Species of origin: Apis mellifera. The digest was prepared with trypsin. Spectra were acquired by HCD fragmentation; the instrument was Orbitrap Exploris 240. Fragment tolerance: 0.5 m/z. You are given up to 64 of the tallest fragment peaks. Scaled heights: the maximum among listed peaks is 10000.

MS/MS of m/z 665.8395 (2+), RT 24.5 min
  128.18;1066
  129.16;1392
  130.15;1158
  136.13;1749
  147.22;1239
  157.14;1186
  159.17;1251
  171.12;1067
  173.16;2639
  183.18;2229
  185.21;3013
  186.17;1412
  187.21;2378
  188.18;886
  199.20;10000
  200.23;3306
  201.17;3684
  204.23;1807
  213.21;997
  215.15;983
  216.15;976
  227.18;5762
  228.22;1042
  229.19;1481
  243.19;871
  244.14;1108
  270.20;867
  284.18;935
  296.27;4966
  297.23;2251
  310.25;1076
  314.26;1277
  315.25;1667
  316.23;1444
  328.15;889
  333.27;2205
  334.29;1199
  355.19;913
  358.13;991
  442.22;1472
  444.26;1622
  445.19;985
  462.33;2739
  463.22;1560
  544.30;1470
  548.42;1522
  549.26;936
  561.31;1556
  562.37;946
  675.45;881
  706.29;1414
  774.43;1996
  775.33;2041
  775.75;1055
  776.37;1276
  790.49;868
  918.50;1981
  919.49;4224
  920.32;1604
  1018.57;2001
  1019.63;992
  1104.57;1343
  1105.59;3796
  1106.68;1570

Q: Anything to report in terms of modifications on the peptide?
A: No.

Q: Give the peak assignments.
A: y1 147.22; y2 204.23; y3 333.27; y4 462.33; y5 561.31; y8 918.50; y10 1104.57; b2 227.18; b3 284.18; y1-18 129.16; y2-17 187.21; y3-18 315.25; y4-18 444.26; a2 199.20

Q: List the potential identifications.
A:
1) ILGEEDLVEEGK 0.99

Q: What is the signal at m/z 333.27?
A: What appears at m/z 333.27 is y3, namely the last 3 residues (EGK), charge 1+.

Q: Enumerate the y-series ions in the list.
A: y1, y2, y3, y4, y5, y8 and y10.

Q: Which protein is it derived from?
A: Uncharacterized protein LOC409665 isoform X1 (LOC409665, A0A7M7MUX1), residues 437 to 448.

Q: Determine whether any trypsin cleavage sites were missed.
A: No missed sites.